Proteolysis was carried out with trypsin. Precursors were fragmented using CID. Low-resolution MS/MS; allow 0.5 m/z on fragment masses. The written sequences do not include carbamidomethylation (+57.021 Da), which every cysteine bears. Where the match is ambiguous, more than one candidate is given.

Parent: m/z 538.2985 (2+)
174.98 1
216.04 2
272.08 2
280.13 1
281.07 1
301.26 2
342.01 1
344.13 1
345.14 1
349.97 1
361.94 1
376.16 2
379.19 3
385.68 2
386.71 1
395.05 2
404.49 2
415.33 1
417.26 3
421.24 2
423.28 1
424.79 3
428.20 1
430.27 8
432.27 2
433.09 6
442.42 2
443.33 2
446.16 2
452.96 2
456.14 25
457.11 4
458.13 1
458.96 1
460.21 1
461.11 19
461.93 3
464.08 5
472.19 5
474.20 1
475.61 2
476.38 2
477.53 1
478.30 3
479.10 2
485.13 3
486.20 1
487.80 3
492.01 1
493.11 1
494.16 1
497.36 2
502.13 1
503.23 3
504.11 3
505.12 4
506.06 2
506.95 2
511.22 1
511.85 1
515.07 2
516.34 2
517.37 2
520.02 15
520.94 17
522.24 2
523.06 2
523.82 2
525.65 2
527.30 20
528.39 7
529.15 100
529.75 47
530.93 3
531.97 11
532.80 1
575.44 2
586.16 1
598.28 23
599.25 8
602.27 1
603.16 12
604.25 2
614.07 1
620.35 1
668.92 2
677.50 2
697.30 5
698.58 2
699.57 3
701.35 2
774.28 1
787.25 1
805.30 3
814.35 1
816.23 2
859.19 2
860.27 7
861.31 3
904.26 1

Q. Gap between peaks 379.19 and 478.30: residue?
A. Between the peaks lies a gap of 99.11, matching valine (V), for which the residue mass is 99.07.

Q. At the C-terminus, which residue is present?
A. Arginine (R).

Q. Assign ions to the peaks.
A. 456.14 (y4), 527.30 (y5), 598.28 (y6), 697.30 (y7), 860.27 (y8), 379.19 (b3), 478.30 (b4), 461.11 (b4-NH3), 531.97 (b5-NH3), 603.16 (b6-NH3), 529.15 (prec-H2O(2+)), 457.11 (y4 13C), 461.93 (b4-NH3 13C), 528.39 (y5 13C), 532.80 (b5-NH3 13C), 599.25 (y6 13C), 604.25 (b6-NH3 13C), 861.31 (y8 13C)

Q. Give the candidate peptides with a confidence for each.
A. QSYVAAPALR
Assignment confidence: 0.99

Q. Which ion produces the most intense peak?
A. That peak, m/z 529.15, is prec-H2O(2+): the whole peptide after loss of water.